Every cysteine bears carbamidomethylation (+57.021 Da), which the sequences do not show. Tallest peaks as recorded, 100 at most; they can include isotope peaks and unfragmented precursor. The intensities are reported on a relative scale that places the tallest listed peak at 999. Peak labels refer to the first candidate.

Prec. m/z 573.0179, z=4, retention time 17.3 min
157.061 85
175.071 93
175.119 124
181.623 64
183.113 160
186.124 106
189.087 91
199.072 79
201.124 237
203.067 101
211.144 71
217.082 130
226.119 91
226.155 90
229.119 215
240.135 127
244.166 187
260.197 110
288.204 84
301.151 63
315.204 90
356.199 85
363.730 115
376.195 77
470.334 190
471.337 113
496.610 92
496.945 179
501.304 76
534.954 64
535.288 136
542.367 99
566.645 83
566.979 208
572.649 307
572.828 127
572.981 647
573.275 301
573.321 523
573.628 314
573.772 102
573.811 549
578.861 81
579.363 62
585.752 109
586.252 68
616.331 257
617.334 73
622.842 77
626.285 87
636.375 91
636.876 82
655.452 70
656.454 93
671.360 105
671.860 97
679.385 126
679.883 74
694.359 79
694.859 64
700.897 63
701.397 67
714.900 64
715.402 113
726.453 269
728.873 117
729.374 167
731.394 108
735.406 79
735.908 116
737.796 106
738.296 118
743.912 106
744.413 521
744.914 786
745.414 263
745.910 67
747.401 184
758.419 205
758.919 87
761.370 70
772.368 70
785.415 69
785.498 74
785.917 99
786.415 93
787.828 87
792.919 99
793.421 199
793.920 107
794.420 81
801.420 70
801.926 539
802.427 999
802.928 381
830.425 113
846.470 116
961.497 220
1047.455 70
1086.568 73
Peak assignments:
mz,ion
226.16,y(2)-H2O
240.14,b(2)
244.17,y(2)
501.30,y(4)
585.75,b(10)(2+)
586.25,b(10)(2+) iso1
616.33,y(5)
617.33,y(5) iso1
626.29,b(5)
715.40,y(6)
787.83,b(14)(2+)
830.43,y(7)
Proposed sequence: (-17.03)-QKQEEGKEDDTSTDVDEKPK - highly likely
Chemical formula: C93H149N25O42
Monoisotopic mass: 2288.0292 Da
Share of listed intensity explained: 9%
Cleavages seen: 8 of 19
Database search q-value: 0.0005
Protein: Monocarboxylate transporter 1 (Slc16a1, G3IDS7)
Protein positions: 451-470
Species: Cricetulus griseus
Order not fixed by the main ion series: Q1-K2, Q3-E5, G6-D10, T11-T13, E17-K18, P19-K20

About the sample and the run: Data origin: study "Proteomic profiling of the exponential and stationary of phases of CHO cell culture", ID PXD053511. Species: Cricetulus griseus. Conditions of this sample: strain: CHO-K1GS (non-antibody producing); material: cell pellet; medium: CD FortiCHO with 4 mM L-glutamine; treatment: cycloheximide before harvest; dose: 100 µg/ml for 5 min; time: 96 h (exponential phase). Proteins were digested with trypsin. MS2 spectra: HCD, acquired on Orbitrap Eclipse.